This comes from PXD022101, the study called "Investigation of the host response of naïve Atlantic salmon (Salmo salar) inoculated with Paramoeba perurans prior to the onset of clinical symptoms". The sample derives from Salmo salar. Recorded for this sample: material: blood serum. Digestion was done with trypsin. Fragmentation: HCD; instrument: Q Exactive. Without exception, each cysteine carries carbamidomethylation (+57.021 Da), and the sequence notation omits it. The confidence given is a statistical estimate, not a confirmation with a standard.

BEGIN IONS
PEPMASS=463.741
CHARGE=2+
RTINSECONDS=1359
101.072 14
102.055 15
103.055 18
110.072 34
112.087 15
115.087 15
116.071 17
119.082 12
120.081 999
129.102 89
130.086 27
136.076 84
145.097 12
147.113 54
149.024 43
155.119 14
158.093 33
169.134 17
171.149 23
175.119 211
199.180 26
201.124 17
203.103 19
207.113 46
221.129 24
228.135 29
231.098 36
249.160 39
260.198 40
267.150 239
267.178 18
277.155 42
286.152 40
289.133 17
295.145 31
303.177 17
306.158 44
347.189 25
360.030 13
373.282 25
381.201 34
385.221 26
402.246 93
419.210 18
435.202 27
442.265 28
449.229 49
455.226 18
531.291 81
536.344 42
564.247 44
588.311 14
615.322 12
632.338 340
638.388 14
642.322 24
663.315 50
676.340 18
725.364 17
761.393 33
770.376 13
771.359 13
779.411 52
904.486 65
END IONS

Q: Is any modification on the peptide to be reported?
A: None.

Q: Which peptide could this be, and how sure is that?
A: FFTEVQR (confident, 99%)

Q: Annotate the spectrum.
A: 120.081 is imm. F, 632.338 is y5, 267.150 is a2, 175.119 is y1, 402.246 is y3, 531.291 is y4, 779.411 is y6, 286.152 is y2-NH3, 231.098 is internal-TE, 381.201 is y6-H2O++, 158.093 is y1-NH3, 761.393 is y6-H2O, 295.145 is b2, 228.135 is internal-VQ, 385.221 is y3-NH3, 203.103 is internal-TE-CO, 455.226 is parent-NH3++, 303.177 is y2, 112.087 is imm. R-NH3, 102.055 is imm. E, 101.072 is imm. Q

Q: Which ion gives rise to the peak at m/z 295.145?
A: m/z 295.145 is identified as b2, representing the first 2 residues (FF), charge 1+.

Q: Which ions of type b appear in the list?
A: b2.